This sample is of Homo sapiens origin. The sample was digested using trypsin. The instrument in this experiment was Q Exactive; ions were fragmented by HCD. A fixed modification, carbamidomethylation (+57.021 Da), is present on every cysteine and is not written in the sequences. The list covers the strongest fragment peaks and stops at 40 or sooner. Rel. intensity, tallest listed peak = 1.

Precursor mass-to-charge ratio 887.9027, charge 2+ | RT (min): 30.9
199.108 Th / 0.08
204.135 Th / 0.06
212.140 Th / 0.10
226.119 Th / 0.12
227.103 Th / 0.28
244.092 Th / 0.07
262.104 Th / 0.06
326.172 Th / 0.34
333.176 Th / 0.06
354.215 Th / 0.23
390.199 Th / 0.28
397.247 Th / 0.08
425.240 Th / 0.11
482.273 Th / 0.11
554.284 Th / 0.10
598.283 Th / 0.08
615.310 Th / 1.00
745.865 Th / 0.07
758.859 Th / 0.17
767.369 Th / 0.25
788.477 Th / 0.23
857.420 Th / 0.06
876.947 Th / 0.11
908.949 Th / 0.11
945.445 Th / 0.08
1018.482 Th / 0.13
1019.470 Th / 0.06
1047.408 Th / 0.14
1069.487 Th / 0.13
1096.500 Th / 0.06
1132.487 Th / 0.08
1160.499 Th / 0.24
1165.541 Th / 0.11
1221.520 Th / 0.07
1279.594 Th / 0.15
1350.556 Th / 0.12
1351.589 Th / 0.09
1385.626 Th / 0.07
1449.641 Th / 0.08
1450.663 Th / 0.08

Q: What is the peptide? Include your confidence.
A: PEVVEM(ox)EGCIPQKQD 99%

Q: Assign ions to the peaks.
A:
199.108  a2
226.119  int PQ
227.103  b2
244.092  y2-H2O
262.104  y2
326.172  b3
354.215  int PQK
390.199  y3
397.247  a4
425.240  b4
482.273  int PQKQ
554.284  b5
598.283  y5-NH3
615.310  y5
945.445  y8
1047.408  b9
1096.500  b10-CH4SO
1160.499  b10
1221.520  y10
1350.556  y11
1449.641  y12

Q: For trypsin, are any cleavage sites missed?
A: The enzyme failed to cut after K13, giving a count of 1.